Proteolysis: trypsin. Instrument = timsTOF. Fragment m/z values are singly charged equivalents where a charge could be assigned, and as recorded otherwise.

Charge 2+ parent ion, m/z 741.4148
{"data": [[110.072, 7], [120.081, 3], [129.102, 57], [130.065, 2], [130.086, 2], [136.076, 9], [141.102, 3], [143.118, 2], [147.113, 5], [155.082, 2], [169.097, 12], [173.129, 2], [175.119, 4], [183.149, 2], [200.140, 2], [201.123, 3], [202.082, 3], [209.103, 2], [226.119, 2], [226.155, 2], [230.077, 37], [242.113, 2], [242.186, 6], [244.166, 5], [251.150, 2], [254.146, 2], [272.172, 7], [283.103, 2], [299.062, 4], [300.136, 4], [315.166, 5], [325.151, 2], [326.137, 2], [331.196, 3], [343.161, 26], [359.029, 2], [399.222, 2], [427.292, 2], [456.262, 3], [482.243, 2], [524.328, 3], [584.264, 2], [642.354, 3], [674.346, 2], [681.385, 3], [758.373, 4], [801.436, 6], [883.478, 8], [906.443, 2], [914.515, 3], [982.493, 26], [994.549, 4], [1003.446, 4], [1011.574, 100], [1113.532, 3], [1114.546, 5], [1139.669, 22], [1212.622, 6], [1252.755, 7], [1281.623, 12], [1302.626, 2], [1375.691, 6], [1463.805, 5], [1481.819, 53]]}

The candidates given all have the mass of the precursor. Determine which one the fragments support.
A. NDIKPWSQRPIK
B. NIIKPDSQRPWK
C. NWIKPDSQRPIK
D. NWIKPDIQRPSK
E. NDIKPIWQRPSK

Selected: E, NDIKPIWQRPSK.

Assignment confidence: strong
Explained peaks:
129.10: y(1)-H2O
130.09: y(1)-NH3
147.11: y(1)
202.08: a(2)
226.16: int KP
230.08: b(2)
242.19: int IK
315.17: a(3)
325.15: b(3)-H2O
326.14: b(3)-NH3
331.20: y(3)
343.16: b(3)
681.39: int PIWQR
801.44: y(6)
914.52: y(7)
994.55: y(8)-NH3
1011.57: y(8)
1139.67: y(9)
1252.76: y(10)
1481.82: parent